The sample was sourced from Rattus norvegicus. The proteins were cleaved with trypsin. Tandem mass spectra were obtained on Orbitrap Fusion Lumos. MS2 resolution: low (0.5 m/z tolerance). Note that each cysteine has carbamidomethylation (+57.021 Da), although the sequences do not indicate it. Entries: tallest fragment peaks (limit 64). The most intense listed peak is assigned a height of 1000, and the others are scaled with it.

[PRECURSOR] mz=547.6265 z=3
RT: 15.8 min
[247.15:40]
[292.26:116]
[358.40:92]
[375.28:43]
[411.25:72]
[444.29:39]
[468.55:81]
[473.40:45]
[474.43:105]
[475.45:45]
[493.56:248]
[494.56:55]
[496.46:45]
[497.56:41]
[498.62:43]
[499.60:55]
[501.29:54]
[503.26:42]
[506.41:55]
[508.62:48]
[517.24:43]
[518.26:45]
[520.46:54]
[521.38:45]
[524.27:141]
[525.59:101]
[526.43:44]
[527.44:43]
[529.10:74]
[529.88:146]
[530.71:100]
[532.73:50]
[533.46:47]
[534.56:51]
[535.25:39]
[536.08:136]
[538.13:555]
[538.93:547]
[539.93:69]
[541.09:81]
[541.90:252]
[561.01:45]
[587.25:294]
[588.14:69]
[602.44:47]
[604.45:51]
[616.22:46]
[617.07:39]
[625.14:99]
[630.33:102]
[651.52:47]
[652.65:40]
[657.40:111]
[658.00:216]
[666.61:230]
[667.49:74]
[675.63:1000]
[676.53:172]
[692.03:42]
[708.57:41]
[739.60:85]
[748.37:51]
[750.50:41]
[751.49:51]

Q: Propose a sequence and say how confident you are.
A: YKTQFEELKAQQK
Estimated probability: 99%
Other candidates: nothing close

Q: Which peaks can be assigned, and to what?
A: 474.43 -> y4, 602.44 -> y5, 358.40 -> y6(2+), 625.14 -> y10(2+), 675.63 -> y11(2+), 739.60 -> y12(2+), 292.26 -> b2, 541.90 -> parent-18(3+), 475.45 -> y4 M+1

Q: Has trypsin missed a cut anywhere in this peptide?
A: Number missed: 2, directly after K2 and K9.

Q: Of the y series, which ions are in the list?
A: y4, y5, y6, y10, y11 and y12.

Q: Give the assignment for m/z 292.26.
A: m/z 292.26 is b2: the first 2 residues (YK), charge 1+.

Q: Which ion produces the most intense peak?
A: The signal at m/z 675.63 corresponds to y11(2+), namely the last 11 residues (TQFEELKAQQK), charge 2+.